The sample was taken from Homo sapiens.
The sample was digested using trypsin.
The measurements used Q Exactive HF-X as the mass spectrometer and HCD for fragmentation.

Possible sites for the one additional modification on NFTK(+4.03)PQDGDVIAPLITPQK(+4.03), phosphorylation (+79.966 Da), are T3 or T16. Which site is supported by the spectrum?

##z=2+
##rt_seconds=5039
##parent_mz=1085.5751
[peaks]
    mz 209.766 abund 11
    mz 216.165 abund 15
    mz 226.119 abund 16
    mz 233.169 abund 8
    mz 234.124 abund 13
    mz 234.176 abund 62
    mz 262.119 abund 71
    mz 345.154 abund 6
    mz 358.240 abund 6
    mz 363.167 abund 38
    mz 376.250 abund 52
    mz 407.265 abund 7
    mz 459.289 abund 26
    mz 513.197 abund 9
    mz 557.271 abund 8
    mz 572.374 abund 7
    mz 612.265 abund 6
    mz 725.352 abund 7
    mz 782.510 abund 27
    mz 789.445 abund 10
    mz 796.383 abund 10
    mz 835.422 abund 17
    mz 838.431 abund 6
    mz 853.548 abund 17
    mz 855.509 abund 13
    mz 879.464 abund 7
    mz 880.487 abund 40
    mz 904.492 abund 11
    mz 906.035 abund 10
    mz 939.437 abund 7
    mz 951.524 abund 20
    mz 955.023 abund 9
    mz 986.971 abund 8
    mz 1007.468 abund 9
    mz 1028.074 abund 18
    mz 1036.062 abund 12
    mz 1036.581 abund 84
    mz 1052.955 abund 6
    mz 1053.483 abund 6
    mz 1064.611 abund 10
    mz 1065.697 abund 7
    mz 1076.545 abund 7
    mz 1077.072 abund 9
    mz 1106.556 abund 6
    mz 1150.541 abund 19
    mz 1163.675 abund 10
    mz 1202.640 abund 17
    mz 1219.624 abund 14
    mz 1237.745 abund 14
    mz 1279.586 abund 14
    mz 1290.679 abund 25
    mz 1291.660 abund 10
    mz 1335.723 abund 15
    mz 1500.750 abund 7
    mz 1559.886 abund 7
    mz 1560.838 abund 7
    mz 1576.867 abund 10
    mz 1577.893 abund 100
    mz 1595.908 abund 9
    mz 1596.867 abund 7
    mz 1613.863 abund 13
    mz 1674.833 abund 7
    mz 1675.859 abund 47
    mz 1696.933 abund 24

Position of the modification: T16. Written out: NFTK(+4.03)PQDGDVIAPLIT(+79.97)PQK(+4.03). Looking at b3 at 363.167, y7 at 880.487 and b12 at 1290.679, the match is with T16, not with T3.

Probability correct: 99%
Marked peaks: 376.25 y3, 557.27 y4, 880.49 y7, 951.52 y8, 1064.61 y9, 1163.68 y10, 1335.72 y12, 1675.86 y15, 838.43 y15++, 904.49 y16++, 955.02 y17++, 262.12 b2, 363.17 b3, 835.42 b7, 1007.47 b9, 1106.56 b10, 1219.62 b11, 1290.68 b12, 1613.86 b15, 358.24 y3-H2O, 459.29 y4-H3PO4, 572.37 y5-H3PO4, 782.51 y7-H3PO4, 853.55 y8-H3PO4, 1065.70 y10-H3PO4, 1237.75 y12-H3PO4, 1577.89 y15-H3PO4, 789.45 y15-H3PO4++, 855.51 y16-H3PO4++, 906.04 y17-H3PO4++, 345.15 b3-H2O, 1596.87 b15-NH3, 1696.93 b16-H3PO4, 234.12 a2, 1036.58 parent-H3PO4++, 1077.07 parent-NH3++, 216.17 int TK(+4.03)-H2O, 226.12 int PQ, 234.18 int TK(+4.03), 513.20 int PQDGD, 612.27 int PQDGDV